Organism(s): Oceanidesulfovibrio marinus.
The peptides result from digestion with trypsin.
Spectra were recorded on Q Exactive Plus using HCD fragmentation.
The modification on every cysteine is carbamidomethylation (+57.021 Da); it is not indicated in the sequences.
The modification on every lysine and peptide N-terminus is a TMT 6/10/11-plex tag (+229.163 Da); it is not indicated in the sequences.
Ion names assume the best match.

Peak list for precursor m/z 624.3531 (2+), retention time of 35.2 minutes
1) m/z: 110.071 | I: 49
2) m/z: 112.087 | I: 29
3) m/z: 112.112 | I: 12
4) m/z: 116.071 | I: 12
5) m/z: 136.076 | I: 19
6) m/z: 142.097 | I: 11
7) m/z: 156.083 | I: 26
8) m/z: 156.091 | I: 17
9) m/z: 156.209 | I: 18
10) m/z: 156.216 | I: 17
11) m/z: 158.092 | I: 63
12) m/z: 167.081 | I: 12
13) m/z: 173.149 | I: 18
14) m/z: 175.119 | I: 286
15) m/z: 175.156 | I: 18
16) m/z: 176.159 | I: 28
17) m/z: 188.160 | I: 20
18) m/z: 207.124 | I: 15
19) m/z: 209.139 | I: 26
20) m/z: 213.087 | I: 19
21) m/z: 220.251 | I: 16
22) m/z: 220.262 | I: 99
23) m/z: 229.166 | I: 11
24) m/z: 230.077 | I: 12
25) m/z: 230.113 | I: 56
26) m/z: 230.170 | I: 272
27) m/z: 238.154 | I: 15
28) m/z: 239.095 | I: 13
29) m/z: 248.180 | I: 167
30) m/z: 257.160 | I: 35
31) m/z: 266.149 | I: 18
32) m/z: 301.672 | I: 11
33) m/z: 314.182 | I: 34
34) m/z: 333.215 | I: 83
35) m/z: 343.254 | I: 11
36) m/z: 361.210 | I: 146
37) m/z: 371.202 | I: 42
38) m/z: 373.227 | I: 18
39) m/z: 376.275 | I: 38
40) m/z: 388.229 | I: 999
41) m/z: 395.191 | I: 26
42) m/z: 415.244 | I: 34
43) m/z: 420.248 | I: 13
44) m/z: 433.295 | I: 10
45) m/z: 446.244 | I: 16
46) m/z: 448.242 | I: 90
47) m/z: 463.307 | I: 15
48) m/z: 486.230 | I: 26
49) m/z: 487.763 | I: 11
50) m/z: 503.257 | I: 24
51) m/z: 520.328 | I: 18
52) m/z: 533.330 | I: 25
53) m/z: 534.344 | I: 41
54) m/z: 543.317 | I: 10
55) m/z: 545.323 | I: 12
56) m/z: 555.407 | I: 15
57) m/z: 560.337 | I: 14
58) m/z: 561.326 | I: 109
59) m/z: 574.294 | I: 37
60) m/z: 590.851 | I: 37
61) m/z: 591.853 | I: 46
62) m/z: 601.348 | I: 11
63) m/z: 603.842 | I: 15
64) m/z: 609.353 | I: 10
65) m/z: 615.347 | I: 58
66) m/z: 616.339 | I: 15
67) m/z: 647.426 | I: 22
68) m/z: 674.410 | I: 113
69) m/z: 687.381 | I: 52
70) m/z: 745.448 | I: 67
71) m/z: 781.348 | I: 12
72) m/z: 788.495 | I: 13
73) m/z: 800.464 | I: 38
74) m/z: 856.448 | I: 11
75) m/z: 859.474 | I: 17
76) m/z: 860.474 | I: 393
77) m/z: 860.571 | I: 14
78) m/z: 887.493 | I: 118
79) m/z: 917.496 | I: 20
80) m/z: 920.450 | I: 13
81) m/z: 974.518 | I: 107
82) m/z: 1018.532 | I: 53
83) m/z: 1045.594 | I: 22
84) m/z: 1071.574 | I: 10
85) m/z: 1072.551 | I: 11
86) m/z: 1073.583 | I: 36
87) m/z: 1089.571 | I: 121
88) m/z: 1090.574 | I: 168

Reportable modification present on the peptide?
No, nothing to report.

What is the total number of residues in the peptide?
Length: 10 residues.

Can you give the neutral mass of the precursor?
The m/z less the proton mass (1.00728), all multiplied by 2, is 1246.692 Da.

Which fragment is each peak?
{"imm(R-NH3)": 112.087, "y1-NH3": 158.092, "y1": 175.119, "internal DGG": 230.077, "intact tag": 230.170, "y2-NH3": 257.160, "y3-NH3": 314.182, "a1": 333.215, "b1": 361.210, "y4-NH3": 371.202, "y4": 388.229, "a2": 420.248, "b2": 448.242, "y5-NH3": 486.230, "y5": 503.257, "a3": 533.330, "b3-H2O": 543.317, "b3": 561.326, "y6": 574.294, "precursor-H2O++": 615.347, "b4": 674.410, "y7": 687.381, "b5": 745.448, "y8": 800.464, "b6": 860.474, "y9": 887.493, "b7": 917.496, "b8": 974.518, "a9": 1045.594, "b9": 1073.583}

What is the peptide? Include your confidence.
MSILADGGVR, 0.99

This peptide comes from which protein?
Alpha-hydroxy-acid oxidizing protein (DQK91_06525, A0A6P1ZI89), residues 263 to 272.